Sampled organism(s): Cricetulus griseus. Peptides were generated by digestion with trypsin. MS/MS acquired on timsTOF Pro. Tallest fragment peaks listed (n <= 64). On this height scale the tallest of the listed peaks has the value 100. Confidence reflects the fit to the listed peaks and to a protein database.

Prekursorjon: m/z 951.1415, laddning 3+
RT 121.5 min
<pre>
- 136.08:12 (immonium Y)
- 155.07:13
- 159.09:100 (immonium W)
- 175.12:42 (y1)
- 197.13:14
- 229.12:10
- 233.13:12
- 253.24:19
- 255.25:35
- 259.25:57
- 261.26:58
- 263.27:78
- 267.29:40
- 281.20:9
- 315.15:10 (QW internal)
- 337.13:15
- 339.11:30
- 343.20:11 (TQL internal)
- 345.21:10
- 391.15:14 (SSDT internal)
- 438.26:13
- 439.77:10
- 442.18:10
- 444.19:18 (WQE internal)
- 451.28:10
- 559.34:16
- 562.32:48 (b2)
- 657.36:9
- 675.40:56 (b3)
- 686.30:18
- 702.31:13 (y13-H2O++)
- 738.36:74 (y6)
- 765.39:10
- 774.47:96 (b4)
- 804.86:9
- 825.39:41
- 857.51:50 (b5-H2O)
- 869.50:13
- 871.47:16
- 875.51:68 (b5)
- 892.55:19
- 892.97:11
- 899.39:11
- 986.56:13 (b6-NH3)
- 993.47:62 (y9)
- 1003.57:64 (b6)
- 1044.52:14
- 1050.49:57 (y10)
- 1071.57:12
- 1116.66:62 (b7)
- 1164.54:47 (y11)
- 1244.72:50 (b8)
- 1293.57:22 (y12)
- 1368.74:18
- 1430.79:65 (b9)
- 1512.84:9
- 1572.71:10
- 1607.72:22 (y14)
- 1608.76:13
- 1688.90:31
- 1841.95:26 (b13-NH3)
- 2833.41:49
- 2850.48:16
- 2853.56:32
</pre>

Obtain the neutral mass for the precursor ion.
Applying (m/z − 1.00728) × 3 yields 2850.403 Da.

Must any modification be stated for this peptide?
Reportable modification: yes; a TMTpro tag on the N-terminus.

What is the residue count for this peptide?
Its length is 22 residues.

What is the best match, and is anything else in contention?
[TMTpro]-EQLVTQLQWQENGPASSDTPYR
ID confidence: high
Other contenders: none

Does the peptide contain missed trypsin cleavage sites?
Count: 0.

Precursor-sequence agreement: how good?
Calculated m/z 951.1442 implies an error of -2.9 ppm.

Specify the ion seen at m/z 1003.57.
m/z 1003.57 is labelled b6, which refers to the first 6 residues (EQLVTQ), charge 1+.

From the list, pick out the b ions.
b2, b3, b4, b5, b6, b7, b8 and b9.